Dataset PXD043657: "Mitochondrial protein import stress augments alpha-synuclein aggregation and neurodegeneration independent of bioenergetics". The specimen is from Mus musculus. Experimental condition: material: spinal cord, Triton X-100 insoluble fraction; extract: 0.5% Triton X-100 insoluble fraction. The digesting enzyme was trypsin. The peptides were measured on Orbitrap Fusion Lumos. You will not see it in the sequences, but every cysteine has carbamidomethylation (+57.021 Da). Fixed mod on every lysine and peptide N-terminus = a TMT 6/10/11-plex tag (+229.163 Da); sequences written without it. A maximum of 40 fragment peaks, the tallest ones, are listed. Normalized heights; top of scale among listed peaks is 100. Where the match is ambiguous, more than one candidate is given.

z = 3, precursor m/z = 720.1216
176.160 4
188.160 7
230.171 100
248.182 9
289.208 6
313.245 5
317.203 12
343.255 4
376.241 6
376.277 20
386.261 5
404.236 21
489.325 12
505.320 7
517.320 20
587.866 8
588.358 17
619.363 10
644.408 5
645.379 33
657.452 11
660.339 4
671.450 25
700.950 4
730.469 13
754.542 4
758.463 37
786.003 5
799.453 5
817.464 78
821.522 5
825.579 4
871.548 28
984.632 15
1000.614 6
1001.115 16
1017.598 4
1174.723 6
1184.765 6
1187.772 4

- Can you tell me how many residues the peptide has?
  A total of 14 residues.

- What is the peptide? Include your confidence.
  SSIAGLLLKPTNEK (0.99)

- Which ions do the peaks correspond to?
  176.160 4 unassigned
188.160 7 unassigned
230.171 100 intact tag
248.182 9 unassigned
289.208 6 a1
313.245 5 unassigned
317.203 12 b1
343.255 4 unassigned
376.241 6 a2
376.277 20 y1
386.261 5 unassigned
404.236 21 b2
489.325 12 a3
505.320 7 y2
517.320 20 b3
587.866 8 y6++
588.358 17 b4
619.363 10 y3
644.408 5 y7++
645.379 33 b5
657.452 11 unassigned
660.339 4 unassigned
671.450 25 b9++
700.950 4 y8++
730.469 13 a6
754.542 4 unassigned
758.463 37 b6
786.003 5 y10++
799.453 5 y5-H2O
817.464 78 y5
821.522 5 y11++
825.579 4 unassigned
871.548 28 b7
984.632 15 b8
1000.614 6 unassigned
1001.115 16 unassigned
1017.598 4 unassigned
1174.723 6 y6
1184.765 6 unassigned
1187.772 4 unassigned

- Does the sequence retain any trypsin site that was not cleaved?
  None present.